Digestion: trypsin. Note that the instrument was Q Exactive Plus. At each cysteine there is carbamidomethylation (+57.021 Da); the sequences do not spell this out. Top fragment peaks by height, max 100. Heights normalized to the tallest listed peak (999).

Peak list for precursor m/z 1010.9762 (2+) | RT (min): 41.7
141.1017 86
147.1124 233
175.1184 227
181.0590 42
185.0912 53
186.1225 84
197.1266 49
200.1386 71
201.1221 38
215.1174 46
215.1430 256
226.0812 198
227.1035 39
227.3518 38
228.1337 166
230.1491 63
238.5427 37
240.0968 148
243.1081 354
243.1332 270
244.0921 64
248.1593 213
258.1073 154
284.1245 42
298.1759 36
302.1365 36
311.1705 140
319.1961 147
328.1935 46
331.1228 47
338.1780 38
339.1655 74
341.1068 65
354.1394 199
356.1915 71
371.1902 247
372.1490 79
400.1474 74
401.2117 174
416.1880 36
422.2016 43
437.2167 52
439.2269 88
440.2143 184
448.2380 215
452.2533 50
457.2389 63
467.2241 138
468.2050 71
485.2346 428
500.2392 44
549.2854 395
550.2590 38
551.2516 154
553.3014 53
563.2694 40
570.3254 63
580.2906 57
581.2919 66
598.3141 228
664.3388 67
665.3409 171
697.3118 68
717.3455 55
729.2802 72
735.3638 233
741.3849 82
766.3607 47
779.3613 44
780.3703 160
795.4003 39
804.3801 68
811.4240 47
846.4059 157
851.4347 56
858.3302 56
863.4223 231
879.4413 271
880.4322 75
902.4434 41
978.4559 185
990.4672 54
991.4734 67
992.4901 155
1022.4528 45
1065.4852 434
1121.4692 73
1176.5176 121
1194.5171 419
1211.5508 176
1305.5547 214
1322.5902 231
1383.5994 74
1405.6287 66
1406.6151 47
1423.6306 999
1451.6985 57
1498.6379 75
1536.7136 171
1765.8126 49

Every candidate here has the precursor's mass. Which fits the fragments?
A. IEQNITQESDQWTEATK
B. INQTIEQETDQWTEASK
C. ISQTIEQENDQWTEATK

The answer is A, IEQNITQESDQWTEATK.

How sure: 99%
Interpreted peaks: y1 147.1124; int. NI-CO 200.1386; int. NI 228.1337; y2-H2O 230.1491; int. EQ-H2O 240.0968; int. QN 243.1081; b2 243.1332; int. DQ 244.0921; y2 248.1593; int. EQ 258.1073; y3 319.1961; int. SDQ 331.1228; int. EQN-H2O 354.1394; int. QNI 356.1915; b3 371.1902; int. EQN 372.1490; int. QWT 416.1880; y4 448.2380; a4 457.2389; b4-H2O 467.2241; b4-NH3 468.2050; b4 485.2346; y5 549.2854; a5 570.3254; b5-NH3 581.2919; b5 598.3141; y6 735.3638; y7 863.4223; y8 978.4559; y9 1065.4852; y10-H2O 1176.5176; y10 1194.5171; y11-NH3 1305.5547; y11 1322.5902; y12-H2O 1405.6287; y12 1423.6306; y13 1536.7136